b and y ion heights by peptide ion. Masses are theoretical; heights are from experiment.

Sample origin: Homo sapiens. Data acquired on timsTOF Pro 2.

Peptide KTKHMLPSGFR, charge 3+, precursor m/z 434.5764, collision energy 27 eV
322.187  122 "y2"
358.245  693 "b3"
379.209  347 "y3"
462.260  255 "b8^2"
466.241  398 "y4"
472.742  540 "y8^2"
563.294  999 "y5"
564.305  479 "b10^2"
676.378  479 "y6"

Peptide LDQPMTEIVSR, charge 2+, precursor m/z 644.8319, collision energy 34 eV
357.177  806 "b3"
361.219  999 "y3"
474.303  257 "y4"
603.346  568 "y5"
704.394  358 "y6"
835.434  431 "y7"
932.487  321 "y8"
1060.546  257 "y9"
1175.573  321 "y10"

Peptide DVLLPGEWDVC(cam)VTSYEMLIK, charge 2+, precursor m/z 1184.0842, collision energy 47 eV
328.187  999 "b3"
441.271  577 "b4"
504.321  533 "y4"
724.388  599 "b7"
984.507  555 "y8"
1243.606  222 "y10"

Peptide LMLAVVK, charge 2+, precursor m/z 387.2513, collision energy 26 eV
245.132  433 "b2"
246.181  400 "y2"
345.250  999 "y3"
358.216  716 "b3"
416.287  400 "y4"
529.371  616 "y5"
660.411  450 "y6"

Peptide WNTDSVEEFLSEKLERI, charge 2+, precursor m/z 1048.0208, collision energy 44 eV
301.130  349 "b2"
530.330  999 "y4"
604.236  904 "b5"
658.425  396 "y5"
703.305  428 "b6"
832.347  159 "b7"
987.583  206 "y8"
1108.458  190 "b9"
1263.694  159 "y10"
1437.617  460 "b12"
1565.712  714 "b13"

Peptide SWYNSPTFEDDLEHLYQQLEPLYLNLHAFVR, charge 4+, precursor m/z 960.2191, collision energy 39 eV
274.119  500 "b2"
421.256  924 "y3"
437.182  562 "b3"
485.285  587 "y8^2"
551.225  999 "b4"
566.817  262 "y9^2"
623.359  300 "y10^2"
629.352  961 "y5"
638.257  337 "b5"
671.885  575 "y11^2"
742.436  137 "y6"
856.479  300 "y7"
999.431  287 "b16^2"
1002.539  475 "y16^2"
1063.461  125 "b17^2"
1112.468  575 "b9"
1245.710  187 "y10"
1342.763  425 "y11"
1353.622  824 "b22^2"
1428.222  649 "y23^2"
1471.806  125 "y12"
1600.806  524 "y26^2"

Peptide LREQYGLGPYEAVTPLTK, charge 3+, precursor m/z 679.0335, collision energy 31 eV
399.235  574 "b3"
430.735  528 "b7^2"
458.297  253 "y4"
459.246  333 "b8^2"
507.772  402 "b9^2"
511.282  562 "y9^2"
559.345  482 "y5"
559.808  632 "y10^2"
588.319  539 "y11^2"
589.304  999 "b10^2"
653.825  586 "b11^2"
658.413  861 "y6"
673.372  276 "y13^2"
690.357  310 "b5"
729.451  643 "y7"
747.378  126 "b6"
789.402  115 "b14^2"
858.493  310 "y8"
860.462  643 "b7"
917.484  551 "b8"
1021.556  287 "y9"
1118.609  769 "y10"
1175.631  115 "y11"
1177.600  115 "b10"
1306.643  678 "b11"
1377.680  253 "b12"

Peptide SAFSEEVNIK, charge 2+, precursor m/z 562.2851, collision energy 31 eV
374.240  799 "y3"
473.308  545 "y4"
602.351  726 "y5"
651.262  999 "b6"
731.393  999 "y6"
818.425  890 "y7"
965.494  182 "y8"

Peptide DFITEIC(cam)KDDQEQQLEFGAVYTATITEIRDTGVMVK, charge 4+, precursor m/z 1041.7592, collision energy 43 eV
263.103  953 "b2"
376.187  860 "b3"
477.234  476 "b4"
606.277  323 "b5"
681.376  722 "y12^2"
719.361  307 "b6"
747.824  953 "b12^2"
811.854  569 "b13^2"
817.943  830 "y15^2"
875.883  400 "b14^2"
899.474  584 "y16^2"
932.425  169 "b15^2"
949.009  353 "y17^2"
984.527  307 "y18^2"
1013.038  400 "y19^2"
1086.572  630 "y20^2"
1098.991  154 "b18^2"
1151.093  400 "y21^2"
1207.635  999 "y22^2"
1237.541  353 "b10"
1271.665  184 "y23^2"
1365.599  154 "b11"
1494.642  353 "b12"
1622.700  338 "b13"

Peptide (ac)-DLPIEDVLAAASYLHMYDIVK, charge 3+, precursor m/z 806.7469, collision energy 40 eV
319.181  333 "y5^2"
453.231  119 "y7^2"
481.266  630 "b4"
634.821  999 "y10^2"
725.335  262 "b6"
891.443  440 "b16^2"
969.487  119 "y17^2"
1008.525  571 "b9"
1030.488  131 "b18^2"
1079.562  321 "b10"
1150.599  250 "b11"
1268.634  428 "y10"
1339.672  500 "y11"

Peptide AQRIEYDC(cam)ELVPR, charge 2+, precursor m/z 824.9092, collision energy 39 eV
272.172  863 "y2"
371.240  741 "y3"
484.324  757 "y4"
598.331  151 "b5"
773.397  999 "y6"
876.421  515 "b7"
888.424  545 "y7"
1051.488  893 "y8"
1165.494  303 "b9"
1180.530  711 "y9"
1278.578  333 "b10"
1293.614  166 "y10"
1377.647  151 "b11"

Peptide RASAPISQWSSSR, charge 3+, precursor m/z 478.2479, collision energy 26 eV
342.195  500 "b7^2"
349.183  720 "y3"
386.215  852 "b4"
436.215  999 "y4"
483.267  309 "b5"
596.352  426 "b6"
603.299  705 "y11^2"
622.294  793 "y5"
683.383  588 "b7"
811.442  397 "b8"
837.385  691 "y7"
1047.522  338 "y9"

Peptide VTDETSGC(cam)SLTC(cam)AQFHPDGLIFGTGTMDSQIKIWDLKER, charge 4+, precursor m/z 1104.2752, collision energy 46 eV
316.150  712 "b3"
445.193  999 "b4"
846.447  534 "y6"
959.531  397 "y7"
989.507  794 "y17^2"
1204.636  917 "y21^2"